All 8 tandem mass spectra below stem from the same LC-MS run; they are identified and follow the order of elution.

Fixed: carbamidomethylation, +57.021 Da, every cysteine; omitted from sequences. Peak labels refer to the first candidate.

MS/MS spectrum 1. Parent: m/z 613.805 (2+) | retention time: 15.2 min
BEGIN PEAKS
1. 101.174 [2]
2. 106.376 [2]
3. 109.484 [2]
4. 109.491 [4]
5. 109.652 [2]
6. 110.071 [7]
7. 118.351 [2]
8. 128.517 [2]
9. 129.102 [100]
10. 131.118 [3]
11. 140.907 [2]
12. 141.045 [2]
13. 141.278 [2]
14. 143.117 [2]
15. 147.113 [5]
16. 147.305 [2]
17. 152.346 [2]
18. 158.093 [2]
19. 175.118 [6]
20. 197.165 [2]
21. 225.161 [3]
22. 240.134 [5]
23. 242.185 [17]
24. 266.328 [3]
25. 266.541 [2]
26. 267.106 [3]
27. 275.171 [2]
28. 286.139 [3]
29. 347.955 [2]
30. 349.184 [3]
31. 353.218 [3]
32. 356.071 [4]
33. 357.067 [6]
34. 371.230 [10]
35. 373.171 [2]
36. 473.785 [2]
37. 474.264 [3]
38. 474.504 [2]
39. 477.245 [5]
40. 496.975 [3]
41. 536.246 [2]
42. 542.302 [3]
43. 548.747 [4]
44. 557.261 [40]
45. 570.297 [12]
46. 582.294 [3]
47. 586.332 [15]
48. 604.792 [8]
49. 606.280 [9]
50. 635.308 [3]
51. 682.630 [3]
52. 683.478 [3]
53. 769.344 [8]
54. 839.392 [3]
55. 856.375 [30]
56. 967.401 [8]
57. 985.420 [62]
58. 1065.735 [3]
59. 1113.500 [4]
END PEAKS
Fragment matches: y1 +R at 175.118, y3 +SS at 349.184, y4 +Q at 477.245, y5 +E at 606.280, y6 +Y at 769.344, y7 +S at 856.375, y8 +E at 985.420, y9 +K at 1113.500, y9^2+ at 557.261, b2 +LK at 242.185, b3 +E at 371.230, y1-NH3 at 158.093, y8-H2O at 967.401, y9-NH3^2+ at 548.747, b2-NH3 at 225.161, b3-H2O at 353.218, precursor-H2O^2+ at 604.792
Candidate: LKESYEQSSR (confident, 99%)
Calculated mass: 1225.5939 Da

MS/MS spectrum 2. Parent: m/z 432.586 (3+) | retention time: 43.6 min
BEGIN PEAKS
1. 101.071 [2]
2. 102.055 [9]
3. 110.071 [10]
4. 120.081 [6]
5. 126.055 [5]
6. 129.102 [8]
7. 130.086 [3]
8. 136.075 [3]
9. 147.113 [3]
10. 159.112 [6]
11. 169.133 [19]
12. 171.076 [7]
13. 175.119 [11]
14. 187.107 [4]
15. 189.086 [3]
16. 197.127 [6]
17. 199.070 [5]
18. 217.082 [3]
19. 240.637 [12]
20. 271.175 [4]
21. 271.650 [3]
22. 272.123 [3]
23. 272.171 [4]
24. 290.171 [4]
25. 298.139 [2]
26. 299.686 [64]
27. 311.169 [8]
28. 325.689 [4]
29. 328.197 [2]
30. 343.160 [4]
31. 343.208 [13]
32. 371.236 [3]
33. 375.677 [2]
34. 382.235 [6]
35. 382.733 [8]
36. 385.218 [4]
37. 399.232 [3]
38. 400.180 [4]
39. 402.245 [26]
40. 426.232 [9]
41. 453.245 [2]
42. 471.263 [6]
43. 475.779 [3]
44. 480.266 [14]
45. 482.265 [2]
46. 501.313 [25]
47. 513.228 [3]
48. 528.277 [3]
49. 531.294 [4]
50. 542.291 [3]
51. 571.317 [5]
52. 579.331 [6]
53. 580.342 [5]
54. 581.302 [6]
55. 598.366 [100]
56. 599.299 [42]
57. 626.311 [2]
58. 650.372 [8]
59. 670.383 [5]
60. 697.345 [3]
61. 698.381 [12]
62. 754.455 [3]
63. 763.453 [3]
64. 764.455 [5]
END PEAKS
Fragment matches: y1 +R at 175.119, y3 +NL at 402.245, y4 +V at 501.313, y5 +P at 598.366, y5^2+ at 299.686, y7 +GV at 754.455, b3 +KAA at 271.175, b6 +EAA at 542.291, b6^2+ at 271.650, b8 +GV at 698.381, y3-NH3 at 385.218, b5-H2O at 453.245, b7-H2O at 581.302, a8 at 670.383, internal VP-CO at 169.133, internal VP at 197.127, internal AAE at 272.123, internal PVN at 311.169, internal AAEA at 343.160, immonium E at 102.055
Candidate: KAAEAAGVPVNLR (confident, 99%)
Calculated mass: 1294.7357 Da

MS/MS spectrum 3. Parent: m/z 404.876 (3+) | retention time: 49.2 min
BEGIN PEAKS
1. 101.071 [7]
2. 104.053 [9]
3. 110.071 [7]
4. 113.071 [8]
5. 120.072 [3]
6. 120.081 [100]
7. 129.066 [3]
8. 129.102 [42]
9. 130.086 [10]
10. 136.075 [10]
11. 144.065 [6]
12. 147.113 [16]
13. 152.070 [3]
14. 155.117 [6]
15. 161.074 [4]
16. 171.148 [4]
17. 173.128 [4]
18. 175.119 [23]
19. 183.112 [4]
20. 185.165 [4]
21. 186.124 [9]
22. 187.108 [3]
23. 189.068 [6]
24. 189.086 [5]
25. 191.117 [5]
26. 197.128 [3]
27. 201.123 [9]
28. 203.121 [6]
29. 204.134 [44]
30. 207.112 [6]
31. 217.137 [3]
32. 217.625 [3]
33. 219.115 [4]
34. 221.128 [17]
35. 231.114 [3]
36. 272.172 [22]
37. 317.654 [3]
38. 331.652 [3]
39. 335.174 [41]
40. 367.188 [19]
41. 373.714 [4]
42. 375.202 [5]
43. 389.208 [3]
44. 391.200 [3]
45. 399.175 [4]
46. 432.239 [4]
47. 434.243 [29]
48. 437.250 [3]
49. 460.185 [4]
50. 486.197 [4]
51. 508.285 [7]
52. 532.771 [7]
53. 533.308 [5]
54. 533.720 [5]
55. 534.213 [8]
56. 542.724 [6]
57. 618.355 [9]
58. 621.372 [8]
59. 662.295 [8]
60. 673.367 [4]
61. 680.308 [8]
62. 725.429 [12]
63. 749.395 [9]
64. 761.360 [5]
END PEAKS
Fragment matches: y1 +K at 147.113, y2 +G at 204.134, y3 +M at 335.174, y4 +V at 434.243, y4^2+ at 217.625, y5 +V at 533.308, b3 +FKD at 391.200, b6 +MGT at 680.308, y1-H2O at 129.102, y1-NH3 at 130.086, y2-H2O at 186.124, y2-NH3 at 187.108, y7-H2O at 673.367, b6-H2O at 662.295, b6-H2O^2+ at 331.652, b7-H2O at 761.360, internal MG-CO at 161.074, internal TV-CO at 173.128, internal TV-H2O at 183.112, internal MG at 189.068, internal TV at 201.123, internal VM-CO at 203.121, internal VM at 231.114, immonium M at 104.053, immonium F at 120.081
Candidate: FKDMGTVVMGK (confident, 99%)
Calculated mass: 1211.6043 Da

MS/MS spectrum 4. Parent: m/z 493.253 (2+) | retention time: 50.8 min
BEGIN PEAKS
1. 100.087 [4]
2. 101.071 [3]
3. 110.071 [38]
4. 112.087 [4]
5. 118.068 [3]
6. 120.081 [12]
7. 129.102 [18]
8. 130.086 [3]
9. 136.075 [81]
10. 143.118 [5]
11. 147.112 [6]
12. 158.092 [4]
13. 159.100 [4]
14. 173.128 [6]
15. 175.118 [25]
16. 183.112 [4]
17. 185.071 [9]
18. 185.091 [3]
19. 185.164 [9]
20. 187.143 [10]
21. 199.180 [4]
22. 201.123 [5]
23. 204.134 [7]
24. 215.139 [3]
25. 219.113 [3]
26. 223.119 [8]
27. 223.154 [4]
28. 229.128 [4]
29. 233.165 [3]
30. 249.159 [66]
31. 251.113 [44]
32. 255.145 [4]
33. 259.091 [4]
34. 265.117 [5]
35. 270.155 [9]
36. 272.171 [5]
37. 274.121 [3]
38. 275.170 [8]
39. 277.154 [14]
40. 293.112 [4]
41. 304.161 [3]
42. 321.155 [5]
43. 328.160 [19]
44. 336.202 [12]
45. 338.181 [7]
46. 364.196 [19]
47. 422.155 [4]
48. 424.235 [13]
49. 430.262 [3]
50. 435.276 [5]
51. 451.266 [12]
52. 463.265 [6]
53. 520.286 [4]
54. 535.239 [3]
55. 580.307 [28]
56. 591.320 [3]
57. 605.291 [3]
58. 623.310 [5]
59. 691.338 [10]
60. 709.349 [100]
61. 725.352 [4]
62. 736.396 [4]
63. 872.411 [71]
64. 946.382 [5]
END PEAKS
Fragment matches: y1 +R at 175.118, y2 +Y at 338.181, y3 +L at 451.266, y4 +E at 580.307, y5 +E at 709.349, y6 +Y at 872.411, b2 +IY at 277.154, b4 +EE at 535.239, y1-NH3 at 158.092, y2-NH3 at 321.155, y5-H2O at 691.338, a2 at 249.159, internal EE at 259.091, internal YE-CO at 265.117, internal YE at 293.112, internal YEE at 422.155, immonium R-NH3 at 112.087, immonium Y at 136.075
Candidate: IYEELYR (confident, 99%)
Calculated mass: 984.4916 Da

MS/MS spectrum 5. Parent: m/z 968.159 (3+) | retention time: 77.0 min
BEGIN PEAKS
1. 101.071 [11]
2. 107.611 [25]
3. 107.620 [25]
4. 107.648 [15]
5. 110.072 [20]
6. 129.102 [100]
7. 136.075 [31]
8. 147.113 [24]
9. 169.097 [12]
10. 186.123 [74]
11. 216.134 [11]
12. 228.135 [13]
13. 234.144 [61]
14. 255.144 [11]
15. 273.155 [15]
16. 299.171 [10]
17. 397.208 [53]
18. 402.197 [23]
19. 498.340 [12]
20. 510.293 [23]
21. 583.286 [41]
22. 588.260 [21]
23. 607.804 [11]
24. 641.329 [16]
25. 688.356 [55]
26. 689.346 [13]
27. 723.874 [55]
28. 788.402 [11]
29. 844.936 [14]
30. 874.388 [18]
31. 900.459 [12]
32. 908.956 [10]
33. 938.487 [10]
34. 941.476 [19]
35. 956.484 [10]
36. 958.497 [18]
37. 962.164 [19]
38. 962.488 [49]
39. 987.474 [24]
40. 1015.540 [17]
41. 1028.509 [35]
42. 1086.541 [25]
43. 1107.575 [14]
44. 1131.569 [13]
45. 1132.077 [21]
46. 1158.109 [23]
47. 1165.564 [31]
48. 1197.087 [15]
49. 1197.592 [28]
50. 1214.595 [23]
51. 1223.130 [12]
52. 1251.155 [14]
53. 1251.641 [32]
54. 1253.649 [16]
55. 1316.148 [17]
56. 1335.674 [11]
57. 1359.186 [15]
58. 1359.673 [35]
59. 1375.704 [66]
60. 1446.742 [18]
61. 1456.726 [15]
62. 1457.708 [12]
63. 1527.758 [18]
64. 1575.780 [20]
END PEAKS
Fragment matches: y1 +K at 147.113, y2 +S at 234.144, y3 +Y at 397.208, y4 +L at 510.293, y5 +M at 641.329, y8 +SNV at 941.476, y9 +S at 1028.509, y10 +H at 1165.564, y10^2+ at 583.286, y12 +PI at 1375.704, y12^2+ at 688.356, y13 +A at 1446.742, y13^2+ at 723.874, y14 +E at 1575.780, y14^2+ at 788.402, y15^2+ +I at 844.936, y16^2+ +Q at 908.956, y17^2+ +V at 958.497, y20^2+ +GQI at 1107.575, y21^2+ +T at 1158.109, y25^2+ at 1359.186, b2 +GK at 186.123, b3 +S at 273.155, b4 +E at 402.197, b6 +GE at 588.260, b9 +TGQ at 874.388, b10 +I at 987.474, b11 +V at 1086.541, b12 +Q at 1214.595, b12^2+ at 607.804, b14 +IE at 1456.726, b15 +A at 1527.758, b22^2+ at 1131.569, b23^2+ +M at 1197.087, y1-H2O at 129.102, y2-H2O at 216.134, y16-NH3^2+ at 900.459, b2-NH3 at 169.097, b3-H2O at 255.144, precursor-H2O^3+ at 962.164, precursor-NH3^3+ at 962.488, internal VQ at 228.135, internal GQI at 299.171, immonium Q at 101.071, immonium H at 110.072, immonium Y at 136.075, b22^2+ iso1 at 1132.077, b23^2+ iso1 at 1197.592
Candidate: GKSEGETGQIVQIEAPIHSSNVMLYSK (confident, 99%)
Calculated mass: 2901.4542 Da

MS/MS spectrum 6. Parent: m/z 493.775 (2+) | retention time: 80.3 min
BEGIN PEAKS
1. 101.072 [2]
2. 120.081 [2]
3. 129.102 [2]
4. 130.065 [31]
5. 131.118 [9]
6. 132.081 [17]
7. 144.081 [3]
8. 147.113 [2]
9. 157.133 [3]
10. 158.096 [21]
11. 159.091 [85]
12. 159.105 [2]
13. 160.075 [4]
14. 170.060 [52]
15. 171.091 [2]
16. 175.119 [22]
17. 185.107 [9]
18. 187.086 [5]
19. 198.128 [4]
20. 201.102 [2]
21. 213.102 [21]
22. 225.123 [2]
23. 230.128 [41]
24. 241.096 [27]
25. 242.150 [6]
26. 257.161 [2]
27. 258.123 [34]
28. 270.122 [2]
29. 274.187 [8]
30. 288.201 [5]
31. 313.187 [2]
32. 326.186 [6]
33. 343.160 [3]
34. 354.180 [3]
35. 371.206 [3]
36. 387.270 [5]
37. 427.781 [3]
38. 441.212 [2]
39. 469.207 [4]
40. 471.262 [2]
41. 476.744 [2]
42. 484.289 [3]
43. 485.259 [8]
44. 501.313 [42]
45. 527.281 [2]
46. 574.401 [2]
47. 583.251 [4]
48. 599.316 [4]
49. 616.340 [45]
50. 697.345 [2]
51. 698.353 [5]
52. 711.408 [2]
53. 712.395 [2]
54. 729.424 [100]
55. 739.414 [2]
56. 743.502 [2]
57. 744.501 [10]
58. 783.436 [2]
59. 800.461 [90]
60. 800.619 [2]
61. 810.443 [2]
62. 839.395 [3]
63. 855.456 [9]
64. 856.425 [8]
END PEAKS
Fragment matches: y1 +R at 175.119, y2 +V at 274.187, y3 +L at 387.270, y4 +N at 501.313, y5 +D at 616.340, y6 +L at 729.424, y7 +A at 800.461, b2 +WA at 258.123, b3 +L at 371.206, y2-NH3 at 257.161, y4-NH3 at 484.289, y5-NH3 at 599.316, y6-H2O at 711.408, y6-NH3 at 712.395, y7-NH3 at 783.436, b5-NH3 at 583.251, a2 at 230.128, precursor-NH3^2+ at 485.259, internal LDN at 343.160, immonium W at 159.091
Candidate: WALDNLVR (confident, 99%)
Calculated mass: 985.5345 Da

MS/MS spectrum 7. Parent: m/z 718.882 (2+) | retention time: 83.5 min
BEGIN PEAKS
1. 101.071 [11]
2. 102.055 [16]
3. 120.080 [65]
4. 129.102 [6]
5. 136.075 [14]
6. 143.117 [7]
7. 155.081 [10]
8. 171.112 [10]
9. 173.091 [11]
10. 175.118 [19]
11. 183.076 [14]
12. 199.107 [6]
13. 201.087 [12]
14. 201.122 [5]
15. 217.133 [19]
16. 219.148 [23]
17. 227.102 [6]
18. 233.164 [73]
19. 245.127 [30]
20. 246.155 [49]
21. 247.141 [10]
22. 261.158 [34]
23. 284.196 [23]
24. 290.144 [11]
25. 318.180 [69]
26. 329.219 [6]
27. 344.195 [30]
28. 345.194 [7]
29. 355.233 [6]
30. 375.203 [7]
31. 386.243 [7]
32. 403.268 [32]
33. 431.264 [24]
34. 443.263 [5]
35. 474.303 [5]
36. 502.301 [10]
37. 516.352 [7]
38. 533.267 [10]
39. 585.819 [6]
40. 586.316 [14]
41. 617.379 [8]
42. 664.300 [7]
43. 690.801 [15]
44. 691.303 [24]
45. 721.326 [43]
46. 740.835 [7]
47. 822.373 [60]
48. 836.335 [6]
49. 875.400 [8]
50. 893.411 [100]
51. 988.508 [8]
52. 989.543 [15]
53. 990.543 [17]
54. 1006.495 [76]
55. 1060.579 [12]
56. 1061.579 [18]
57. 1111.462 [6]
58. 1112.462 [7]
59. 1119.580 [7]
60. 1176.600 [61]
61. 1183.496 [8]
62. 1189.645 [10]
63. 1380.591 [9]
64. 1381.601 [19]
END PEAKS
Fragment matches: y1 +R at 175.118, y2 +A at 246.155, y5 +TAD at 533.267, y6 +M at 664.300, y7 +G at 721.326, y8 +T at 822.373, y9 +A at 893.411, y10 +L at 1006.495, y11 +L at 1119.580, y12 +G at 1176.600, b2 +FI at 261.158, b3 +G at 318.180, b4 +L at 431.264, y9-H2O at 875.400, a2 at 233.164, a4 at 403.268, internal IG-CO at 143.117, internal AT-H2O at 155.081, internal IG at 171.112, internal AT at 173.091, internal IGL at 284.196, internal GLLA at 355.233, immonium F at 120.080
Candidate: FIGLLATGMTADAR (confident, 99%)
Calculated mass: 1435.7493 Da

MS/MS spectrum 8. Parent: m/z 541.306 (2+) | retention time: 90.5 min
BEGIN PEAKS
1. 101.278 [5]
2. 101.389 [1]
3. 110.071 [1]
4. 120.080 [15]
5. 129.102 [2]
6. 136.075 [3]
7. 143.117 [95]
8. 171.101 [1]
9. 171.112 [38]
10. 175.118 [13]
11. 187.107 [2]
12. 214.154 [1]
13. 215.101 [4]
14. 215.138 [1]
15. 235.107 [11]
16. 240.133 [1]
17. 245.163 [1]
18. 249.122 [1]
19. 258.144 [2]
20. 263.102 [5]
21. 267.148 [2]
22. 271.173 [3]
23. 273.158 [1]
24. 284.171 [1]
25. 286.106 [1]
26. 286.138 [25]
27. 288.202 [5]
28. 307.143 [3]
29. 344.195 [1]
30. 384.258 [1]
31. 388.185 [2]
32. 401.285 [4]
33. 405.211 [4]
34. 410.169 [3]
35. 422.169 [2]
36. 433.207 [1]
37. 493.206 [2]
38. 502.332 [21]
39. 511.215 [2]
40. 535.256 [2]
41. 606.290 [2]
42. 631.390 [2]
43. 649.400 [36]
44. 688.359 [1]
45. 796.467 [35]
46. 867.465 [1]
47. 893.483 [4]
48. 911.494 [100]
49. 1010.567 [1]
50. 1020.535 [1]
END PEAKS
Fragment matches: y1 +R at 175.118, y2 +I at 288.202, y3 +L at 401.285, y4 +T at 502.332, y5 +F at 649.400, y6 +F at 796.467, y7 +D at 911.494, y8 +V at 1010.567, b2 +AV at 171.112, b3 +D at 286.138, b4 +F at 433.207, y2-NH3 at 271.173, y3-NH3 at 384.258, y5-H2O at 631.390, y7-H2O at 893.483, a2 at 143.117, a3 at 258.144, a4 at 405.211, internal VD-CO at 187.107, internal VD at 215.101, internal TL at 215.138, internal DF-CO at 235.107, internal FT at 249.122, internal DF at 263.102, internal DFF at 410.169, internal DFFT at 511.215, immonium F at 120.080
Candidate: AVDFFTLIR (confident, 99%)
Calculated mass: 1080.5968 Da

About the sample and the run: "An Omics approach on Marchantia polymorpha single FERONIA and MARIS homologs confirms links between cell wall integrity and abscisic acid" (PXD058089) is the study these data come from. The sample comes from Marchantia polymorpha. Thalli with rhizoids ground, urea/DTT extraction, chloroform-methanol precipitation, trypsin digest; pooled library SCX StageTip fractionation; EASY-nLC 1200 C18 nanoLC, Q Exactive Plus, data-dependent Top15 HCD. Experimental condition: run type: fraction series; material: thallus with rhizoids; pooled conditions: Tak-1, Tak-2, Mpfer-1, Mpmri-1; extract: strong cation exchange fractionation; fraction: SCX fraction 8. The digest was prepared with trypsin. The fragmentation method was HCD, and the measurements were made on Q Exactive Plus.